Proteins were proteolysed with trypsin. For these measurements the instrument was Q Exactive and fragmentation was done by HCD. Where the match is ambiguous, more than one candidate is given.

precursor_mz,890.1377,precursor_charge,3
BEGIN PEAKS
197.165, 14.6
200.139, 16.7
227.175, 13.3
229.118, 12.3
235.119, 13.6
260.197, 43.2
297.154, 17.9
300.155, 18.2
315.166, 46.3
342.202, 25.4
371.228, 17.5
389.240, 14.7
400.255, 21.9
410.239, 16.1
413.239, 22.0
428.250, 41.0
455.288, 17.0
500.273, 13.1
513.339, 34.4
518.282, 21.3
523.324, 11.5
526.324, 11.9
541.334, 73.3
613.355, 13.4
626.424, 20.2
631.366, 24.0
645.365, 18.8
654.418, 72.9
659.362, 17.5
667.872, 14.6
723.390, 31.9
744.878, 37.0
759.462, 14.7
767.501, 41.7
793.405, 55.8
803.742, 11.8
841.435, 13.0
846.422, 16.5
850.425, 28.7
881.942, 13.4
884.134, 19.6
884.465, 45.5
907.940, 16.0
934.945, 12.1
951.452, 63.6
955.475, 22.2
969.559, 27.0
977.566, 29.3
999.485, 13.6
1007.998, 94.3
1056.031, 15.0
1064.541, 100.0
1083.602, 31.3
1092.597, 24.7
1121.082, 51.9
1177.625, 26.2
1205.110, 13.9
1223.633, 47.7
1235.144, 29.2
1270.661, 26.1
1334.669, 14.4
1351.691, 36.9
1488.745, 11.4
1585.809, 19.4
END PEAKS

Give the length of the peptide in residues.
23 amino acid residues.

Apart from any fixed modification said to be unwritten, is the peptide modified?
No.

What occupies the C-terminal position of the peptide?
Lysine (K).

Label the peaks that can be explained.
y2	260.197
y3	389.240
y4	518.282
y5	631.366
y6	759.462
y8	977.566
y9	1092.597
y10	1223.633
y11	1351.691
y12	1488.745
y12(2+)	744.878
y13	1585.809
y13(2+)	793.405
y14(2+)	850.425
y15(2+)	907.940
y16(2+)	951.452
y17(2+)	1007.998
y18(2+)	1064.541
y19(2+)	1121.082
y20(2+)	1177.625
y21(2+)	1235.144
y22(2+)	1270.661
b2	200.139
b3	315.166
b4	428.250
b5	541.334
b6	654.418
b7	767.501
b9	969.559
b10	1083.602
b12(2+)	659.362
b13(2+)	723.390
b15(2+)	846.422
b16(2+)	881.942
b17(2+)	955.475
b21(2+)	1205.110
y3-H2O	371.228
y4-H2O	500.273
y5-H2O	613.355
y11-NH3	1334.669
y17-NH3(2+)	999.485
y18-NH3(2+)	1056.031
b3-H2O	297.154
b4-H2O	410.239
b5-H2O	523.324
a4	400.255
a5	513.339
a6	626.424
p-H2O(3+)	884.134
p-NH3(3+)	884.465
LL internal	227.175
DL internal	229.118
PH internal	235.119
ADL internal	300.155
DLL internal	342.202
ADLL internal	413.239
DLLI internal	455.288

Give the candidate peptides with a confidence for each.
1. KADLLIISDNPHQMDAFKLEEIK | 0.99

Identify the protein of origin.
Amidohydrolase 3 domain-containing protein (NEMVEDRAFT_v1g202708, A7RVE1), residues 520 to 542; number of other genes with the same peptide: 2.

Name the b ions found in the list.
b2, b3, b4, b5, b6, b7, b9, b10, b12, b13, b15, b16, b17 and b21.

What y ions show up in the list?
y2, y3, y4, y5, y6, y8, y9, y10, y11, y12, y13, y14, y15, y16, y17, y18, y19, y20, y21 and y22.

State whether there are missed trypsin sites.
missed=2; after K1 and K18.